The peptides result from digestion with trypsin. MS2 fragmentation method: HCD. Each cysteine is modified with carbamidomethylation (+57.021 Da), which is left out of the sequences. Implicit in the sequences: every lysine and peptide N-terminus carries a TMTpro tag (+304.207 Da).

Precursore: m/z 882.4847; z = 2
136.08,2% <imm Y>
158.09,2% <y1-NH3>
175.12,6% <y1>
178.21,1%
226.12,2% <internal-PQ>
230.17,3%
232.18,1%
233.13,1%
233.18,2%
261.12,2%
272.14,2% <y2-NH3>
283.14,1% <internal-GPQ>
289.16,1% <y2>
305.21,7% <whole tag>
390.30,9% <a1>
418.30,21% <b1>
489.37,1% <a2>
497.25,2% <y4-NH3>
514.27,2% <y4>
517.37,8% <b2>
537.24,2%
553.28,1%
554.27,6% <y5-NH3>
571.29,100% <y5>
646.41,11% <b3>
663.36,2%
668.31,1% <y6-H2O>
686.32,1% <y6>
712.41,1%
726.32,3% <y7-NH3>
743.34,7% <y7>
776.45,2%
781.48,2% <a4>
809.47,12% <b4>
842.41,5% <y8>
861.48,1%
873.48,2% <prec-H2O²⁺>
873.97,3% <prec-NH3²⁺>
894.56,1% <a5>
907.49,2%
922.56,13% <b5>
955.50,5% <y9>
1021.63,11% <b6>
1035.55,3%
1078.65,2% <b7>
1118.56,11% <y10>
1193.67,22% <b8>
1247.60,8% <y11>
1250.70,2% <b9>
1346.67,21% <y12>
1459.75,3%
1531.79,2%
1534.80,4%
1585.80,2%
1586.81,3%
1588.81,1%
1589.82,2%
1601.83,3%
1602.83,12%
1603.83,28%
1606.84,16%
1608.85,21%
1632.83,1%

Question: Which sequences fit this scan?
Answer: IVEYLVGDGPQNR (secure)